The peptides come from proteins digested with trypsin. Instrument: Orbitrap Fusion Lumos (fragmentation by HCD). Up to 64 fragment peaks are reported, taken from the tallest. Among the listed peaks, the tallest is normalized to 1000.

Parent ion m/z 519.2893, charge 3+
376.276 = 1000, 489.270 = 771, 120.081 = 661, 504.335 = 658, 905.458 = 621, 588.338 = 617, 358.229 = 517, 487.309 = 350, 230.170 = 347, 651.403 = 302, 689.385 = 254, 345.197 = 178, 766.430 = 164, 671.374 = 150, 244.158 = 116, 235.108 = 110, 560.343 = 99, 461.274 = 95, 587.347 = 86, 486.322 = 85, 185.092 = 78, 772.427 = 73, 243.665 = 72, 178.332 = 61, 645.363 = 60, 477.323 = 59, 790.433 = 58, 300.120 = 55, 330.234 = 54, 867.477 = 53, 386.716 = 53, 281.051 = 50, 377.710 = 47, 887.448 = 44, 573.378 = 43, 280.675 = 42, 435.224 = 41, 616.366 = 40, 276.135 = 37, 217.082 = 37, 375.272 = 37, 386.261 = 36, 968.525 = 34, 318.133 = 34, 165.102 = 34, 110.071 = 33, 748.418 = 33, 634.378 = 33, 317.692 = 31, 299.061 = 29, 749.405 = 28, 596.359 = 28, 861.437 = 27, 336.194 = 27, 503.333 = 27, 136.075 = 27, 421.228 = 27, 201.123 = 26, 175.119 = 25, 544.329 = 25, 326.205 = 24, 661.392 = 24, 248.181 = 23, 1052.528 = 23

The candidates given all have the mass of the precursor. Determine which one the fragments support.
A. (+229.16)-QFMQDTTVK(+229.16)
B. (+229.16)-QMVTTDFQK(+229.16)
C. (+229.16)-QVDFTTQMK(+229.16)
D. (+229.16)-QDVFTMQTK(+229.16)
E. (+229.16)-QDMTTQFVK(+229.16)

Selected: B, (+229.16)-QMVTTDFQK(+229.16). b and y ions with a match: 2 for A, 14 for B, 2 for C, 3 for D and 2 for E.

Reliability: secure
Peak annotations: {"120.081": "imm. F", "201.123": "internal-VT", "217.082": "internal-TD", "230.170": "intact tag", "244.158": "y2-NH3^2+", "276.135": "internal-FQ", "317.692": "y3-NH3^2+", "326.205": "y3^2+", "330.234": "a1", "358.229": "b1", "376.276": "y1", "461.274": "a2", "486.322": "y2-H2O", "487.309": "y2-NH3", "489.270": "b2", "504.335": "y2", "560.343": "a3", "588.338": "b3", "634.378": "y3-NH3", "651.403": "y3", "661.392": "a4", "671.374": "b4-H2O", "689.385": "b4", "748.418": "y4-H2O", "749.405": "y4-NH3", "766.430": "y4", "772.427": "b5-H2O", "790.433": "b5", "867.477": "y5", "887.448": "b6-H2O", "905.458": "b6", "968.525": "y6", "1052.528": "b7"}